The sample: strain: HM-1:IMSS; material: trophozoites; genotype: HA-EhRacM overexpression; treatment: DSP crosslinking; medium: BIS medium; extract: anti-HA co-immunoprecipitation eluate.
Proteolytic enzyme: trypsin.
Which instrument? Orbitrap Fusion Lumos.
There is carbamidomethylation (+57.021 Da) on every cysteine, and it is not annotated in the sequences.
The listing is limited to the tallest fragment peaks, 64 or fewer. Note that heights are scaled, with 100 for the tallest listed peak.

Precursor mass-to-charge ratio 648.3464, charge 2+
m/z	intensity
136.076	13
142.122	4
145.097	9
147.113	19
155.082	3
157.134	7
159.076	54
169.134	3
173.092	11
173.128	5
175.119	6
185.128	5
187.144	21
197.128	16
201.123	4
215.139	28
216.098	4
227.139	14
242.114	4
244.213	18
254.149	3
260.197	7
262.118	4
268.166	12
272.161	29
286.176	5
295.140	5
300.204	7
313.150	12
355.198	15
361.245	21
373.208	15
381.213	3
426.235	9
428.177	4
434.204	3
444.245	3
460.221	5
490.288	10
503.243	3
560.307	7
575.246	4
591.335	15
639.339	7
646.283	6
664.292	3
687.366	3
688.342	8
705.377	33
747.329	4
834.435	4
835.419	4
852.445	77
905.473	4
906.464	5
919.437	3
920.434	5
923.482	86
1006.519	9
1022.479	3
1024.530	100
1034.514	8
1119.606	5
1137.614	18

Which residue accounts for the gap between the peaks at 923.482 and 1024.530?
The spacing of 101.048 matches threonine (T), whose residue mass is 101.048.

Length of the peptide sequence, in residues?
Its length is 12 residues.

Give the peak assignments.
| m/z | ion |
|---|---|
| 147.11 | y1 +K |
| 260.20 | y2 +L |
| 361.25 | y3 +T |
| 490.29 | y4 +E |
| 591.34 | y5 +T |
| 705.38 | y6 +N |
| 852.45 | y7 +F |
| 923.48 | y8 +A |
| 1024.53 | y9 +T |
| 1137.61 | y10 +L |
| 159.08 | b2 +SA |
| 272.16 | b3 +L |
| 373.21 | b4 +T |
| 444.25 | b5 +A |
| 687.37 | y6-H2O |
| 834.44 | y7-H2O |
| 835.42 | y7-NH3 |
| 905.47 | y8-H2O |
| 906.46 | y8-NH3 |
| 1006.52 | y9-H2O |
| 1119.61 | y10-H2O |
| 560.31 | y10-H2O++ |
| 254.15 | b3-H2O |
| 355.20 | b4-H2O |
| 426.24 | b5-H2O |
| 639.34 | precursor-H2O++ |
| 145.10 | internal TA-CO |
| 155.08 | internal TA-H2O |
| 157.13 | internal AL-CO |
| 173.09 | internal TA |
| 185.13 | internal AL |
| 187.14 | internal LT-CO |
| 197.13 | internal LT-H2O |
| 215.14 | internal LT |
| 216.10 | internal NT |
| 262.12 | internal FN |
| 268.17 | internal ALT-H2O |
| 286.18 | internal ALT |
| 434.20 | internal TAFN |

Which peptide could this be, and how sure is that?
SALTAFNTETLK
Est. probability: 0.99
Lower-ranked matches: none close

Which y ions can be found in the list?
y1, y2, y3, y4, y5, y6, y7, y8, y9 and y10.

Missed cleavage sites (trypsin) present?
No, none.

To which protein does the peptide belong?
F-BAR domain-containing protein (EHI_065490, B1N368), residues 78 to 89.